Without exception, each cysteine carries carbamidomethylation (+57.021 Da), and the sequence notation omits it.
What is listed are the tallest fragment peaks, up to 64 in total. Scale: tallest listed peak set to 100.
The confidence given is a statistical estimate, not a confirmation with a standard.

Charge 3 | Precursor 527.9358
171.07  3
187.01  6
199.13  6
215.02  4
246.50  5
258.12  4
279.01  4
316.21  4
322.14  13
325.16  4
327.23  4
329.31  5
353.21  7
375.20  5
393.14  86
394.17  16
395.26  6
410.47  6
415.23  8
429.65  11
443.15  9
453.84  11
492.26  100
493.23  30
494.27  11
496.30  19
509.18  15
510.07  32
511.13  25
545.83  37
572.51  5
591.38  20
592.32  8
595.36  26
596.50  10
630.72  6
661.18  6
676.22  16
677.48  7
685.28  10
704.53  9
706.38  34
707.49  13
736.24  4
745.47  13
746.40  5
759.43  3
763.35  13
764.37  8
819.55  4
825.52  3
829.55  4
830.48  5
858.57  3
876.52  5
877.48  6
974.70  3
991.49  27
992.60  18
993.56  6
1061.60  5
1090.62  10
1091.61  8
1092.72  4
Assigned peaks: 258.12 b2-H2O, 322.14 y2, 375.20 y3-H2O, 393.14 y3, 394.17 y3 M+1, 410.47 y7^2, 429.65 b8-H2O^2, 453.84 y8^2, 492.26 y4, 493.23 y4 M+1, 496.30 b9^2, 545.83 b10^2, 591.38 y5, 592.32 y5 M+1, 595.36 b11^2, 676.22 b6, 704.53 b13^2, 706.38 y6, 707.49 y6 M+1, 763.35 b7, 764.37 b7 M+1, 819.55 y7, 876.52 b8, 991.49 b9, 992.60 b9 M+1, 1090.62 b10, 1091.61 b10 M+1
Peptide call: KFDADVSLDVVAM[+15.9949]R (99%)
Intensity explained: 68%
Bond coverage: 8 of 13
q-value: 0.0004
Neutral mass: 1580.786 Da
Order not shown by the fragments: K1-V6

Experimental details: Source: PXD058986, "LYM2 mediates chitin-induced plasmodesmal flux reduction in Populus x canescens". The origin of the sample is Populus tremula x Populus alba. The sample: strain: INRA 717-1B4; material: leaf; extract: chitin bead affinity pull-down, SDS-PAGE gel slice in-gel tryptic digest. Digestion protease: trypsin. Measured on LTQ Orbitrap Velos. Fragment tolerance: 0.5 m/z.